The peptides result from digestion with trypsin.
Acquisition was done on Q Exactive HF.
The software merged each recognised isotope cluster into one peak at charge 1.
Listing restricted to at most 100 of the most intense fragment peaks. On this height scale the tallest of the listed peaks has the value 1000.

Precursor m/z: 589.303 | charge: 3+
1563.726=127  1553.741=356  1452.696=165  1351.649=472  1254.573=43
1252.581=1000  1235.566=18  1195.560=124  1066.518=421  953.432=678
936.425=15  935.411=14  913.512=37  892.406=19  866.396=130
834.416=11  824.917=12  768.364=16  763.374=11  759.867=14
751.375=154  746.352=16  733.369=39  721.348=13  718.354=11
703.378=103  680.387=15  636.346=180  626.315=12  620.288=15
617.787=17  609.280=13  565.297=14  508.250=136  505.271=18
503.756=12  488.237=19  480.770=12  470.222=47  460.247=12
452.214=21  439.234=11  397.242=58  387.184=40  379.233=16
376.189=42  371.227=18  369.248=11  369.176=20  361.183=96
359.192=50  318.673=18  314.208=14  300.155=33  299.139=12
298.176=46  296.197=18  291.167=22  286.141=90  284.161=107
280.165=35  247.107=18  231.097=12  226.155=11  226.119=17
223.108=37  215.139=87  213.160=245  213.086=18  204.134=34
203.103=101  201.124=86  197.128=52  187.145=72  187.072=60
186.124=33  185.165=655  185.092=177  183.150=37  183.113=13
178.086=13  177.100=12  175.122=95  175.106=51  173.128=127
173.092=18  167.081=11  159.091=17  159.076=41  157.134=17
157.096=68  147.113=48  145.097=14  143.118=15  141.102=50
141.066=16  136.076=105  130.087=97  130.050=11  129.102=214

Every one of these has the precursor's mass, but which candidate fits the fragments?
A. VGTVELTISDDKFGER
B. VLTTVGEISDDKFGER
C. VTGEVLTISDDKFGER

Result: B, VLTTVGEISDDKFGER. A count of matched b and y ions gives 12 for A, 16 for B and 13 for C.

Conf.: 0.99
Peak identities:
ion	m/z
int. VG-CO	129.102
int. VG	157.096
int. GE-CO	159.076
int. TV-CO	173.128
int. TT-CO	175.106
int. TV-H2O	183.113
int. TT-H2O	185.092
a2	185.165
int. GE	187.072
int. LT-CO	187.145
int. LT-H2O	197.128
int. TV	201.124
int. TT	203.103
b2	213.160
int. LT	215.139
int. VGE	286.141
b3-H2O	296.197
int. GEI	300.155
b3	314.208
y5 2+	318.673
int. TTVG	359.192
y3	361.183
y6 2+	376.189
b4-H2O	397.242
y4	508.250
y11-H2O 2+	617.787
y5	636.346
y6-H2O	733.369
y6	751.375
y14-H2O 2+	768.364
y15-H2O 2+	824.917
y7	866.396
y8	953.432
y9	1066.518
y10	1195.560
y11	1252.581
y12	1351.649
y13	1452.696
y14	1553.741